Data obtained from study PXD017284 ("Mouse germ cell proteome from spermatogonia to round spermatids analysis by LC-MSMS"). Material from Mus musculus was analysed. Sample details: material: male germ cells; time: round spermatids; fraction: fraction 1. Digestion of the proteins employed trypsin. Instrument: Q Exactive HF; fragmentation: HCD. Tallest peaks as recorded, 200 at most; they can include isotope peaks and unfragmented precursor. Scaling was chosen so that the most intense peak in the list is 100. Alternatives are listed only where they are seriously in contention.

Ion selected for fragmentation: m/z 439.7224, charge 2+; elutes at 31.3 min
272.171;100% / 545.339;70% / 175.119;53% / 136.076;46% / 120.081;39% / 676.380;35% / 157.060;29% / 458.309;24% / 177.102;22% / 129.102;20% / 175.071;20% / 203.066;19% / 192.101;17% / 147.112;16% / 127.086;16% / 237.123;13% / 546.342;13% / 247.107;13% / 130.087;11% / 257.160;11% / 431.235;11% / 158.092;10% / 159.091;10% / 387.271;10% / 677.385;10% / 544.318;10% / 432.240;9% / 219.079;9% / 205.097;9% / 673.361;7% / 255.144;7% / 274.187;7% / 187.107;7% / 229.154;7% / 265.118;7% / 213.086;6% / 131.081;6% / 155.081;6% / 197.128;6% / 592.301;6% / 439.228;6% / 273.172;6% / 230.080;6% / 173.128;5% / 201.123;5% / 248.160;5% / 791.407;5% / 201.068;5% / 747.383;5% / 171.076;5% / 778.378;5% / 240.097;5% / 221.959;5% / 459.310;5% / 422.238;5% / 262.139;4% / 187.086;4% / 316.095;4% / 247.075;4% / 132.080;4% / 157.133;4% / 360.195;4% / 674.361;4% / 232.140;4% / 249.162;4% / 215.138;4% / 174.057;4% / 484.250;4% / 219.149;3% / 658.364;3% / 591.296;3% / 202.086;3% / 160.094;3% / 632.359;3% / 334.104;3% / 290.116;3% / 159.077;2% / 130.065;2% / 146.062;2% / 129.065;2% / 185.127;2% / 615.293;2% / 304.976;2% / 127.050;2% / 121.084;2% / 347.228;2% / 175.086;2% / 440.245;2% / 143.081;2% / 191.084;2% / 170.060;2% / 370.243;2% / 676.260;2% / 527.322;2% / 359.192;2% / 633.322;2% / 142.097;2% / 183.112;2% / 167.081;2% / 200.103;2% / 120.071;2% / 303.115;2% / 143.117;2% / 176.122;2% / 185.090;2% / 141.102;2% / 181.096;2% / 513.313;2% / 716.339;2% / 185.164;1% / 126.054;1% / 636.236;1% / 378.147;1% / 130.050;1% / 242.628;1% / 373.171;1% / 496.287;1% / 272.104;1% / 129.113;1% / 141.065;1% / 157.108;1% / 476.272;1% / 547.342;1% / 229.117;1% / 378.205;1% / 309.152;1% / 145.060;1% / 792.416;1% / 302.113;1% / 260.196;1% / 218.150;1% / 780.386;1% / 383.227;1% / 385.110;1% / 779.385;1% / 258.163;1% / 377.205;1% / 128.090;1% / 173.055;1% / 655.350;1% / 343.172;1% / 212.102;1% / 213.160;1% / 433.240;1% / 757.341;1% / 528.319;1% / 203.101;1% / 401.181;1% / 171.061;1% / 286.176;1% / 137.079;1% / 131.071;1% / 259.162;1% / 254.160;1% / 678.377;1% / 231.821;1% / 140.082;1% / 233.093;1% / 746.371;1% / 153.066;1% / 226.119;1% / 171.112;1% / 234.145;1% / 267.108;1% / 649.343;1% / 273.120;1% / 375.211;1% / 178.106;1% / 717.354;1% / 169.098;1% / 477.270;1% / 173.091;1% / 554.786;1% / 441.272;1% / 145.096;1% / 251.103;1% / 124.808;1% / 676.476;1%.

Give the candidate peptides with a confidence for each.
{"SDMSAIVR": "near certain, 99%"}

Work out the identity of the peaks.
129.113 is imm(R) | 157.108 is y1-18 | 158.092 is y1-17 | 175.071 is a2 | 175.119 is y1 | 176.122 is y1 isotope | 203.066 is b2 | 257.160 is y2-17 | 258.163 is y2-17 isotope | 272.104 is int MSA-18 | 274.187 is y2 | 290.116 is int MSA | 316.095 is b3-18 | 334.104 is b3 | 370.243 is y3-17 | 387.271 is y3 | 458.309 is y4 | 459.310 is y4 isotope | 545.339 is y5 | 546.342 is y5 isotope | 547.342 is y5 2nd isotope | 658.364 is y6-18 | 676.380 is y6 | 677.385 is y6 isotope | 791.407 is y7 | 792.416 is y7 isotope
Likely interfering peptide: VWDVETK [z=2] - 147.112 is y1 | 248.160 is y2 | 377.205 is y3 | 401.181 is b3 | 476.272 is y4 | 591.296 is y5